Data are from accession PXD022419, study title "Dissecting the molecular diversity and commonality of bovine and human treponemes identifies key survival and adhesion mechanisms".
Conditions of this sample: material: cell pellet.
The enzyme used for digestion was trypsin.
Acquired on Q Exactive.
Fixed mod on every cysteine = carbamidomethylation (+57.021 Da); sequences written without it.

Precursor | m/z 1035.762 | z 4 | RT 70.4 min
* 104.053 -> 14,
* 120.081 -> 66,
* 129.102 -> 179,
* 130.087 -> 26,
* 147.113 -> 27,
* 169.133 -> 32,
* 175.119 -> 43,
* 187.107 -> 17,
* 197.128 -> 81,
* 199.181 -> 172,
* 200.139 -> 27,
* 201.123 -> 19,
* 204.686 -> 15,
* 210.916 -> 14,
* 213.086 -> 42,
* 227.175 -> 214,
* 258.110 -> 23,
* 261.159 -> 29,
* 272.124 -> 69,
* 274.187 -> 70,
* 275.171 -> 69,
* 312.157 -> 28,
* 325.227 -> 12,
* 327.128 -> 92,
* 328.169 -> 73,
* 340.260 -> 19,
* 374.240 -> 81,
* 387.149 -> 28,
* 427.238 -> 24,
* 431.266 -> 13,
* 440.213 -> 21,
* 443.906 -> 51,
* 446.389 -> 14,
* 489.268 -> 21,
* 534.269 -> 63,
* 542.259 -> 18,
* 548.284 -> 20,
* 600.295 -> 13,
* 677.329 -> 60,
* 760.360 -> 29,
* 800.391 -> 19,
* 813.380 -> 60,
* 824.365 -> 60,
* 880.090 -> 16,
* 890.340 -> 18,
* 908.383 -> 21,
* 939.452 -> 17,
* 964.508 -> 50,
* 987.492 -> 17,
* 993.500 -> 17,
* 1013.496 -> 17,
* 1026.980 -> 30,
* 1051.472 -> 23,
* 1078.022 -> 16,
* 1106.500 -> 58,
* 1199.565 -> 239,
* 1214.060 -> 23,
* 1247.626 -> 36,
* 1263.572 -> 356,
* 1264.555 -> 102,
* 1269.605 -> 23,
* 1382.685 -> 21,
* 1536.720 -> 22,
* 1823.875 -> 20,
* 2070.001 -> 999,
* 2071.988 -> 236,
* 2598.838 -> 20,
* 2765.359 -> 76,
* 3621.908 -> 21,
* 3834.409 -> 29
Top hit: IILPVDHVCAETFAADAKPVMVDGVDIPDNLM[+15.9949]GMDVGAK
Conf.: 90%
Molecular formula: C180H291N45O58S4
Calculated mass: 4139.0087 Da
Bond coverage: 10 of 38
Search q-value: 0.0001
Source protein: Phosphoglycerate kinase (pgk, A0A0B7GTT2)
Protein positions: 283-321
Annotation: 1263.572 y12; 1199.565 y12-CH4SO; 227.175 b2; 129.102 y1-H2O; 199.181 a2; 327.128 PDN internal; 374.240 y4; 328.169 PVM internal; 272.124 VDG internal; 275.171 y3; 120.081 imm F; 677.329 y7; 824.365 y8; 760.360 y8-CH4SO; 312.157 PVD internal; 387.149 DGVD internal; 200.139 y2-H2O; 147.113 y1; 130.087 y1-NH3; 427.238 PVMV internal; 258.110 AAD internal; 489.268 y5; 440.213 IPDN internal; 1382.685 b26^2; 548.284 PVDHV internal; 340.260 b3; 201.123 y2-NH3; 987.492 y10-CH4SO; 104.053 imm M